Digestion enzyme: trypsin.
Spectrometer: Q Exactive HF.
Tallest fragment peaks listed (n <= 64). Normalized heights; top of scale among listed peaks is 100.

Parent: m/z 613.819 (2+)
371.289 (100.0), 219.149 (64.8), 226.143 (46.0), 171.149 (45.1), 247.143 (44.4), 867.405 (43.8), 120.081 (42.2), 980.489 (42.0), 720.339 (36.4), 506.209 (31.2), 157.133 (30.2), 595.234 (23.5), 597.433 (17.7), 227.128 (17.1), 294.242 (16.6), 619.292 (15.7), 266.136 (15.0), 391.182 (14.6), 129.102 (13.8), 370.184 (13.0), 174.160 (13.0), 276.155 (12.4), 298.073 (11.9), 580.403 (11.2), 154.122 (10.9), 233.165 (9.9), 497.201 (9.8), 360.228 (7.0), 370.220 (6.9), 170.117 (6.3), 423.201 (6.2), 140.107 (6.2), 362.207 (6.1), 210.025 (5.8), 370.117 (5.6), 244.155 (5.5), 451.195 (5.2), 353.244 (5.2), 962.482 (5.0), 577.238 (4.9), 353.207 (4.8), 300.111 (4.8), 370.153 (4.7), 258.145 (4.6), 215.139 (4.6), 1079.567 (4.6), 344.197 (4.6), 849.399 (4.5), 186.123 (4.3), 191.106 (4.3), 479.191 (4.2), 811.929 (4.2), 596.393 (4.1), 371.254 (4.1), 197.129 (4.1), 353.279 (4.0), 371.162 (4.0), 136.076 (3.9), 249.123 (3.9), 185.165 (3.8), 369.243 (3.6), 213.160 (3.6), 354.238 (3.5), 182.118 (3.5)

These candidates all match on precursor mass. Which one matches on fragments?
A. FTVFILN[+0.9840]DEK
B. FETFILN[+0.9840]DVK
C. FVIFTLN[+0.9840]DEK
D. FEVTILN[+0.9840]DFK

C, i.e. FVIFTLN[+0.9840]DEK. Tally of matched b and y ions: 6 for A, 1 for B, 10 for C and 1 for D.

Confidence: 0.99
Assignments: 120.081 imm F, 129.102 y_1-H2O, 185.165 int VI-CO, 197.129 int TL-H2O, 213.160 int VI, 215.139 int TL, 219.149 a_2, 247.143 b_2, 249.123 int FT, 258.145 y_2-H2O, 276.155 y_2, 344.197 int IFT-H2O, 360.228 b_3, 362.207 int IFT, 391.182 y_3, 506.209 y_4, 619.292 y_5, 720.339 y_6, 849.399 y_7-H2O, 867.405 y_7, 962.482 y_8-H2O, 980.489 y_8, 1079.567 y_9